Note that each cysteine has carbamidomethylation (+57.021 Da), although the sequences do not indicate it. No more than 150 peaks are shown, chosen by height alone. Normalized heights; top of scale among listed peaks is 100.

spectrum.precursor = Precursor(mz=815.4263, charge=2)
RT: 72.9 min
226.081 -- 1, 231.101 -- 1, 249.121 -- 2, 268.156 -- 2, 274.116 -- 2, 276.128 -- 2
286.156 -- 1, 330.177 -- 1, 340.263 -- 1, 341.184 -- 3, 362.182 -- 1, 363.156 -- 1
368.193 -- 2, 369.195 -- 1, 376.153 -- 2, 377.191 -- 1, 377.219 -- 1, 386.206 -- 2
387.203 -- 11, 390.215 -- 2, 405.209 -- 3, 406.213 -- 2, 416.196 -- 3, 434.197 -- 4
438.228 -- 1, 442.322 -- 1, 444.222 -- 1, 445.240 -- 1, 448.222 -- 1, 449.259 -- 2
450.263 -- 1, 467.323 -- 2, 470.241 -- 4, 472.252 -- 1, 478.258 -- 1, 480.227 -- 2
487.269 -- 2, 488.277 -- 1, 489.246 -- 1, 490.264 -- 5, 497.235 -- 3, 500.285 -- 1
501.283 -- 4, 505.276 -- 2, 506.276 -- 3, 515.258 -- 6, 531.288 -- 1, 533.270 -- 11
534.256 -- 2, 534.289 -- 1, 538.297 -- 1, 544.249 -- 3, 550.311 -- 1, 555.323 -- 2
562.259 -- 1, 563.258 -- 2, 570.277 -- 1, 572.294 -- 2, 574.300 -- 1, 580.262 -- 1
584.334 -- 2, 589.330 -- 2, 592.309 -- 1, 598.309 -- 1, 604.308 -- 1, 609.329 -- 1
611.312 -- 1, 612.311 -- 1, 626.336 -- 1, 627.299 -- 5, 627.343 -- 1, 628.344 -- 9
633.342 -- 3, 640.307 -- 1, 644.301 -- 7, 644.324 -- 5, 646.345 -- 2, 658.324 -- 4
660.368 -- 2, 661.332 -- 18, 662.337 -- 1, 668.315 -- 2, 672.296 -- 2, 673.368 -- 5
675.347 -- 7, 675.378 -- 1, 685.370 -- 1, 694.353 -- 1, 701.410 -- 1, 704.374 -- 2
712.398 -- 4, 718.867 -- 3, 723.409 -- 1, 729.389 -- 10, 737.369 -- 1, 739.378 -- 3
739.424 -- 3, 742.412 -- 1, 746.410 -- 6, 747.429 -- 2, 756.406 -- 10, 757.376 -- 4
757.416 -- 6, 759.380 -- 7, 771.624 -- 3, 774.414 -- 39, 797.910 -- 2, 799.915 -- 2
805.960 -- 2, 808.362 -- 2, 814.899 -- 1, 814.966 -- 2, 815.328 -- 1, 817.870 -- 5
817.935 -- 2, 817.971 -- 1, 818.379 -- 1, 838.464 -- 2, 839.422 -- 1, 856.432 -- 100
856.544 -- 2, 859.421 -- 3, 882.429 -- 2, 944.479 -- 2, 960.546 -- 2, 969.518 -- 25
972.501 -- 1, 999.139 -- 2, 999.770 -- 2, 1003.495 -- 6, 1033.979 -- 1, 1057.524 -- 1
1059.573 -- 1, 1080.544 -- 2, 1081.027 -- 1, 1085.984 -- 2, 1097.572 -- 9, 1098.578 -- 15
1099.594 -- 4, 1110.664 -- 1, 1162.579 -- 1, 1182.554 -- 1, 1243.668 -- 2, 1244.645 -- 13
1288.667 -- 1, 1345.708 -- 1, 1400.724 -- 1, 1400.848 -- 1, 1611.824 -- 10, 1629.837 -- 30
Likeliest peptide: VGGATFQIPMQIRPD 0.99
PTMs: none | Matched intensity: 55% | Cleavages seen: 11 of 14 | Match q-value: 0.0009 | From protein: Small ribosomal subunit protein uS7 (rpsG, A5FMY4) | Precursor neutral mass: 1628.838 Da | Specificity: one end was not made by the enzyme
Peak labels:
231.101 → y2
387.203 → y3
500.285 → y4
628.344 → y5
759.380 → y6
856.432 → y7
969.518 → y8
1097.572 → y9
1244.645 → y10
1345.708 → y11
737.369 → y13++
386.206 → b5
533.270 → b6
661.332 → b7
774.414 → b8
1243.668 → b12
611.312 → y5-NH3
839.422 → y7-NH3
1080.544 → y9-NH3
368.193 → b5-H2O
515.258 → b6-H2O
644.301 → b7-NH3
756.406 → b8-H2O
757.376 → b8-NH3
505.276 → a6
1629.837 → precursor
448.222 → int ATFQ
470.241 → int QIPM
490.264 → int TFQI
369.195 → b5-H2O isotope
662.337 → b7 isotope

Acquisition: Species of origin: Flavobacterium johnsoniae. Experimental condition: medium: CYE medium. The digestion used trypsin. The spectra were recorded on timsTOF Pro.